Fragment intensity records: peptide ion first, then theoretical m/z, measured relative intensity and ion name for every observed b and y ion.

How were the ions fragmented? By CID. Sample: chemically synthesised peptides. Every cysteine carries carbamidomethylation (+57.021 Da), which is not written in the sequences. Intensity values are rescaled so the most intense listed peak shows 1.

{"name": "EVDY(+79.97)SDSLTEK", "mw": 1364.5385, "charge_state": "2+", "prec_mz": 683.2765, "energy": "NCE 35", "mz_array": [569.221,779.378,674.207,377.203,1137.435,692.346,577.319,1022.408,490.287,276.155,229.118,587.175,789.234], "intensity_array": [1.000,0.290,0.180,0.170,0.130,0.110,0.100,0.070,0.050,0.030,0.010,0.010,0.010], "label": ["y9²⁺","y7","b5","y3","y9","y6","y5","y8","y4","y2","b2","b4","b6"]}

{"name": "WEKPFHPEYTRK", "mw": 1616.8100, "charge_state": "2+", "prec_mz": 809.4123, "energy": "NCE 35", "mz_array": [1174.600,651.851,793.420,587.804,825.404,736.359,930.479,316.129,567.325,1051.500,1077.548,716.373,688.345,444.224,465.743,1302.695,696.367,404.262,539.277,1214.563], "intensity_array": [1.000,0.820,0.670,0.310,0.270,0.190,0.180,0.090,0.090,0.060,0.060,0.050,0.040,0.030,0.030,0.030,0.020,0.010,0.010,0.010], "label": ["y9","y10²⁺","y6","y9²⁺","b6","b11²⁺","y7","b2","y4","b8","y8","y11²⁺","b5","b3","y7²⁺","y10","y5","y3","y8²⁺","b9"]}

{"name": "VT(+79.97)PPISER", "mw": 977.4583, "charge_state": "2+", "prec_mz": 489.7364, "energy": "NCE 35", "mz_array": [349.695,698.383,281.090,391.194,601.330,301.169,440.202,175.119,588.279,879.397], "intensity_array": [1.000,0.520,0.210,0.120,0.040,0.020,0.020,0.010,0.010,0.010], "label": ["y6²⁺","y6","b2","y3","y5","y5²⁺","y7²⁺","y1","b5","y7"]}

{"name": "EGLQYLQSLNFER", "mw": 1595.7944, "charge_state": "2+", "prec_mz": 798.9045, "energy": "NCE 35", "mz_array": [765.389,893.448,1006.532,565.273,1169.595,678.357,451.230,704.361,832.420,591.277,705.872,1032.536,304.162,649.330,1297.654,428.214,919.452,1146.579,1293.647,1422.690,300.155,734.383,585.301], "intensity_array": [1.000,0.970,0.700,0.610,0.500,0.240,0.200,0.200,0.150,0.100,0.100,0.100,0.070,0.060,0.060,0.050,0.050,0.050,0.040,0.040,0.030,0.020,0.010], "label": ["y6","y7","y8","y4","y9","y5","y3","b6","b7","b5","y11²⁺","b9","y2","y10²⁺","y10","b4","b8","b10","b11","b12","b3","y12²⁺","y9²⁺"]}

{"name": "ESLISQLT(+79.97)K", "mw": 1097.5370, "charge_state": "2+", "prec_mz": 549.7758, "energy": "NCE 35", "mz_array": [656.302,769.386,441.211,443.250,330.166,328.127,569.269,882.470,385.196,530.282,217.082], "intensity_array": [1.000,0.110,0.090,0.070,0.050,0.040,0.040,0.040,0.030,0.030,0.010], "label": ["y5","y6","y3","b4","b3","y2","y4","y7","y6²⁺","b5","b2"]}

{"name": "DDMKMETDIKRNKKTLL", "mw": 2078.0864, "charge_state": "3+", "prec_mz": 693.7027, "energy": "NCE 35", "mz_array": [795.456,859.503,729.936,557.377,665.414,867.437,682.321,966.354,803.390,621.237,614.890,925.024,974.503,474.329,602.424,917.961,500.835,604.270,750.280,851.327,245.186,540.223,739.342,362.102,483.681,490.197,716.466,872.568,346.234,982.537,1000.663], "intensity_array": [1.000,0.410,0.398,0.372,0.231,0.192,0.180,0.141,0.128,0.115,0.103,0.090,0.090,0.064,0.064,0.064,0.051,0.051,0.051,0.051,0.038,0.038,0.038,0.026,0.026,0.026,0.026,0.026,0.013,0.013,0.013], "label": ["y13²⁺","y14²⁺","y12²⁺","y9²⁺","y11²⁺","b14²⁺","b11²⁺","b8","b13²⁺","b5","y10²⁺","y15²⁺","b16²⁺","y4","y5","b15²⁺","y8²⁺","b10²⁺","b6","b7","y2","b9²⁺","b12²⁺","b3","b8²⁺","b4","y6","y7","y3","y16²⁺","y8"]}

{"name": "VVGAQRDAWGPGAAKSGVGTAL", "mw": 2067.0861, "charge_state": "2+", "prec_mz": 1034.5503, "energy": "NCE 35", "mz_array": [983.506,726.389,1085.595,1336.676,1464.771,1342.711,935.482,1265.639,1040.527,969.003,797.426,732.425,776.405,854.450,803.462,1194.601,1271.674,611.362,882.961,933.484,455.261,604.330,804.916,874.499,732.889,906.971,1551.803,633.323,668.841,1457.738,807.423,517.298,569.294,931.521,1613.839,729.373,1137.580,1869.957], "intensity_array": [1.000,0.630,0.460,0.420,0.420,0.340,0.320,0.310,0.290,0.220,0.210,0.180,0.150,0.130,0.120,0.100,0.100,0.090,0.080,0.080,0.070,0.070,0.060,0.060,0.050,0.050,0.050,0.040,0.040,0.040,0.030,0.020,0.020,0.020,0.020,0.010,0.010,0.010], "label": ["b9","b7","y13","b14","b15","y15","y20²⁺","b13","b10","b21²⁺","b8","y8","b16²⁺","b18²⁺","y9","b12","y14","b6","b19²⁺","b20²⁺","b5","y7","b17²⁺","y10","b15²⁺","y19²⁺","b16","b13²⁺","b14²⁺","y16","y17²⁺","y6","b11²⁺","y11","y17","y16²⁺","b11","y20"]}

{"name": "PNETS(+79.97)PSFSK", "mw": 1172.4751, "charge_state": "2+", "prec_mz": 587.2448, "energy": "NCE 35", "mz_array": [565.298,538.718,341.146,833.344,212.103,732.296,234.145,442.193,1076.430,381.213,468.245,962.387,1027.377,481.697,793.276,940.345], "intensity_array": [1.000,0.560,0.230,0.180,0.120,0.120,0.090,0.090,0.090,0.080,0.030,0.030,0.030,0.020,0.020,0.020], "label": ["y5","y9²⁺","b3","y7","b2","y6","y2","b4","y9","y3","y4","y8","b9","y8²⁺","b7","b8"]}

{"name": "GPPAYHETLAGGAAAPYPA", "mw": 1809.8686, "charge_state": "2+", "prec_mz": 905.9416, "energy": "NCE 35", "mz_array": [1364.659,812.891,447.224,1293.622,1037.505,1624.775,518.261,1222.585,774.378,966.468,861.418,845.415,682.833,589.298,731.360,1094.526,1151.548,519.256,853.384,647.315,660.335,752.336,350.171,717.357,828.904,486.235,623.294,958.499,1059.547,611.796,1188.589,1325.648], "intensity_array": [1.000,0.910,0.330,0.280,0.190,0.150,0.140,0.140,0.120,0.120,0.100,0.090,0.070,0.060,0.060,0.060,0.060,0.050,0.050,0.040,0.040,0.040,0.030,0.030,0.030,0.020,0.020,0.020,0.020,0.010,0.010,0.010], "label": ["b15","b17²⁺","y4","b14","b10","b17","y5","b13","y9","b9","b18²⁺","y10","b15²⁺","y6","b16²⁺","b11","b12","b10²⁺","b8","b14²⁺","y7","b7","y3","y8","y17²⁺","b5","b6","y11","y12","b13²⁺","y13","y14"]}

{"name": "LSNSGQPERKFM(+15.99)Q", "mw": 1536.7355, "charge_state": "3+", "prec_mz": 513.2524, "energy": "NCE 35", "mz_array": [669.317,712.833,568.779,612.296,569.275,201.123,441.180,476.239,402.198,696.340,540.269], "intensity_array": [1.000,0.650,0.180,0.160,0.130,0.100,0.100,0.050,0.030,0.030,0.010], "label": ["y11²⁺","y12²⁺","y9²⁺","y10²⁺","y4","b2","y3","y7²⁺","b4","b12²⁺","y8²⁺"]}

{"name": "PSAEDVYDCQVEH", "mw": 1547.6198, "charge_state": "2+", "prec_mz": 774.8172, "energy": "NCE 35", "mz_array": [950.367,672.277,1049.436,1164.463,500.199,877.357,787.304,599.267,1165.447,385.172,1393.558,762.330,726.291,1364.542,1264.515,1293.505,682.775,384.188,512.246,647.256,1451.574,256.129,285.119,475.687,1037.388,582.735], "intensity_array": [1.000,0.750,0.390,0.380,0.350,0.340,0.300,0.290,0.230,0.170,0.150,0.140,0.120,0.100,0.080,0.080,0.070,0.060,0.060,0.040,0.040,0.030,0.030,0.030,0.030,0.020], "label": ["y7","y5","y8","y9","b5","b8","y6","b6","b10","b4","b12","b7","y12²⁺","y11","b11","y10","y11²⁺","y3","y4","y10²⁺","y12","b3","y2","y7²⁺","b9","y9²⁺"]}

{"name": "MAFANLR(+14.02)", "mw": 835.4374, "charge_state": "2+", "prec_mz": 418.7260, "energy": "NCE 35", "mz_array": [634.367,203.085,487.299,317.687,705.404,350.153,189.135,302.219,353.206,535.233,648.317], "intensity_array": [1.000,0.400,0.320,0.300,0.220,0.210,0.120,0.080,0.040,0.010,0.010], "label": ["y5","b2","y4","y5²⁺","y6","b3","y1","y2","y6²⁺","b5","b6"]}

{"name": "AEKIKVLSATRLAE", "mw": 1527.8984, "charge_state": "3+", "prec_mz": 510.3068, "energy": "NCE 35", "mz_array": [664.917,747.400,691.430,600.869,660.367,589.330,655.911,391.760,669.429,442.266,201.087,729.438,860.484,544.327,488.283,570.361,599.369,782.513,430.745,435.276,470.795,959.552,329.182,335.218,374.203,219.098,148.060,869.545,940.583,330.687], "intensity_array": [1.000,0.720,0.410,0.360,0.320,0.300,0.290,0.210,0.170,0.150,0.140,0.120,0.120,0.110,0.080,0.070,0.060,0.060,0.050,0.050,0.050,0.050,0.040,0.040,0.040,0.030,0.020,0.020,0.020,0.010], "label": ["y12²⁺","y7","b13²⁺","y11²⁺","y6","y5","b12²⁺","b7²⁺","b6","b4","b2","y13²⁺","y8","y10²⁺","y4","b5","b11²⁺","b7","y8²⁺","b8²⁺","b9²⁺","y9","b3","b6²⁺","y7²⁺","y2","y1","b8","b9","y6²⁺"]}

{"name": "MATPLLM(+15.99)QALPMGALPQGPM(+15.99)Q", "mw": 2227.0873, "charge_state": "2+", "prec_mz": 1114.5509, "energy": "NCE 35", "mz_array": [1142.533,1086.569,673.297,1555.804,786.381,914.440,1255.617,1442.720,973.485,1314.662,448.186,1454.713,1601.748,1780.916,902.447,1326.654,1714.833], "intensity_array": [1.000,0.630,0.460,0.330,0.130,0.070,0.070,0.070,0.050,0.050,0.040,0.020,0.020,0.020,0.010,0.010,0.010], "label": ["y11","b10","y6","b15","y7","y9","y12","b14","b9","b12","y4","y14","y15","b17","b8","y13","y16"]}